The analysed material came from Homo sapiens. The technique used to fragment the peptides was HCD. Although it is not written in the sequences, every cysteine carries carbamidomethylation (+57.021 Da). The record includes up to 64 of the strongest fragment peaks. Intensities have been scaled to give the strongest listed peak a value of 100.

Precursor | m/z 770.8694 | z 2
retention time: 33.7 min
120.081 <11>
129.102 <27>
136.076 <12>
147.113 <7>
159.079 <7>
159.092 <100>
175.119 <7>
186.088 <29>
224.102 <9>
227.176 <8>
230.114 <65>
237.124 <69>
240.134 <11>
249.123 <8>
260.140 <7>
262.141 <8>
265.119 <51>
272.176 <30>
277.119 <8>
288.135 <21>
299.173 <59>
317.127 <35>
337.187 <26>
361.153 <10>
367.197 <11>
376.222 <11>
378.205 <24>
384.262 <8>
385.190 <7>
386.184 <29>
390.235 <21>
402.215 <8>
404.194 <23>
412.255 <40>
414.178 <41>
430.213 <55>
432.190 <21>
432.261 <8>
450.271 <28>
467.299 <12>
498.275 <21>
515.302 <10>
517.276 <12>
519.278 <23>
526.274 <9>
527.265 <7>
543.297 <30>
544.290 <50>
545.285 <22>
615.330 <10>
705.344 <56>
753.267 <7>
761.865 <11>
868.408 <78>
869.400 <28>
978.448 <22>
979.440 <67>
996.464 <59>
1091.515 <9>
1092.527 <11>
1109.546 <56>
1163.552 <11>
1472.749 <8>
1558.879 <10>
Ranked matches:
  SGTWIQYGEEKDK | 99%
Formula: C68H101N17O24 | Calculated monoisotopic mass: 1539.7205 Da | Mass error: +2.4 ppm | Explained intensity: 41% | Backbone bonds with an ion: 8 of 12 | Protein's organism: Homo sapiens
Interpreted peaks: y1 +K (147.113), y2 +D (262.141), y3 +K (390.235), y4 +E (519.278), y6 +GE (705.344), y7 +Y (868.408), y8 +Q (996.464), y9 +I (1109.546), b4 (432.190), y1-18 (129.102), y8-18 (978.448), y8-17 (979.440), y9-17 (1092.527), b4-18 (414.178), b5-18 (527.265), a4 (404.194), parent-18(2+) (761.865), imm(Y) (136.076), imm(W) (159.092)